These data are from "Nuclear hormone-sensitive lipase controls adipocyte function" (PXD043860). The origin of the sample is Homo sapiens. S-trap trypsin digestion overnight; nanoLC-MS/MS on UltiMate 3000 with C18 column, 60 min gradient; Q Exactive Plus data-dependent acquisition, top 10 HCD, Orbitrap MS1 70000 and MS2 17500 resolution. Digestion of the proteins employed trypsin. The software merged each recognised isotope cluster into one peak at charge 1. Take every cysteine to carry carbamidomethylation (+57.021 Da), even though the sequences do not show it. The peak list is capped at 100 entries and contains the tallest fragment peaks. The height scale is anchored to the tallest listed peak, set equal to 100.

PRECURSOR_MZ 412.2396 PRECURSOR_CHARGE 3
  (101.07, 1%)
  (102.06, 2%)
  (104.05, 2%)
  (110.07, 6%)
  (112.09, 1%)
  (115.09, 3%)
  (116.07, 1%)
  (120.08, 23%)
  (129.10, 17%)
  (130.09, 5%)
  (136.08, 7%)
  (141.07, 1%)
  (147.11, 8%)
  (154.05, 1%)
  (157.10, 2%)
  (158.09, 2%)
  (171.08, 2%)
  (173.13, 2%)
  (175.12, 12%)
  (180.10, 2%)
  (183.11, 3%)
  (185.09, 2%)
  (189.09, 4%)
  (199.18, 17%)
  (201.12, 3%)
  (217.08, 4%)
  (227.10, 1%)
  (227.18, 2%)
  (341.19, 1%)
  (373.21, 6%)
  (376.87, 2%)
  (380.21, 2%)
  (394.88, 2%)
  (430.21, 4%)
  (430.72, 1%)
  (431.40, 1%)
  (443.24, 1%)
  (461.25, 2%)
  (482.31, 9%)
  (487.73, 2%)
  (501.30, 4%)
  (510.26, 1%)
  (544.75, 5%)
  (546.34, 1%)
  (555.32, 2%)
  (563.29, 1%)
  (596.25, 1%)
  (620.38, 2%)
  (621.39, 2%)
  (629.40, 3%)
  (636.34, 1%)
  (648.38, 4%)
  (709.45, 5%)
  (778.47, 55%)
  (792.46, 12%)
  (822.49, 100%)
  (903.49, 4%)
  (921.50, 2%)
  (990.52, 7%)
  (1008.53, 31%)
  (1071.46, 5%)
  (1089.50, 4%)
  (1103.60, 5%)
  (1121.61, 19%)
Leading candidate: LLSEYKKPEK
Confidence: almost certain, 99%
Elemental formula: C57H95N13O17 | Calculated monoisotopic mass: 1233.6969 Da | Precursor mass error: +0.1 ppm | Share of listed intensity explained: 34% | Source protein: Dedicator of cytokinesis protein 11 (DOCK11, Q5JSL3) | Position in protein: 567-576 | Species: Homo sapiens
Identified fragments: y8 at 1008.53, y9 at 1121.61, a2 at 199.18, y1-H2O at 129.10, y6 at 792.46, y1 at 147.11, y8-H2O at 990.52, immonium Y at 136.08, y3 at 373.21, y9-H2O at 1103.60, y1-NH3 at 130.09, y4 at 501.30, y7-H2O at 903.49, y5 at 629.40, immonium E at 102.06, b2 at 227.18, y7 at 921.50